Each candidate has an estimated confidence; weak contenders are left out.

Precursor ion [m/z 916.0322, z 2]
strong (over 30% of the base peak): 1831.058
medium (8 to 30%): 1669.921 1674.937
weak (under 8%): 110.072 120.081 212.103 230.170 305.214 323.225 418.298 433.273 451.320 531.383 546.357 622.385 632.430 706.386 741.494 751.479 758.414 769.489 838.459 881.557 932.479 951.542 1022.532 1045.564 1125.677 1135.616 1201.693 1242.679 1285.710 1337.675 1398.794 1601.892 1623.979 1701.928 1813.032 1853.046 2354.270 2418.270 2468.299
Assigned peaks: Imm-F = 120.08; intact tag = 305.21; b1 = 433.27; b2 = 546.36; b3 = 706.39; y9 = 881.56; y11 = 1125.68; y12 = 1285.71; y13 = 1398.79; precursor = 1831.06
Sequence: [+304.2071]-QIC[+57.0215]PFGIGILVGPR
Confidence in the match: 90%
Theoretical neutral mass: 1830.0511 Da; Precursor error: -0.7 ppm; Share of listed intensity explained: 60%; Backbone bonds with an ion: 4 of 13; Protein's organism: Python bivittatus; Stretches of unproven order: P4-F5, G6-R14

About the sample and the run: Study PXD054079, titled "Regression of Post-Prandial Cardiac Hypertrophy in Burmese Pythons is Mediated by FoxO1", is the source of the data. The sample was sourced from Python bivittatus. Recorded for this sample: material: heart ventricle tissue; mixed: pooled feeding timepoints (TMT multiplex). Enzyme: trypsin. Recorded on Q Exactive HF-X. The peak lists were processed by MaxQuant, which moves fragments of known charge to their 1+ m/z.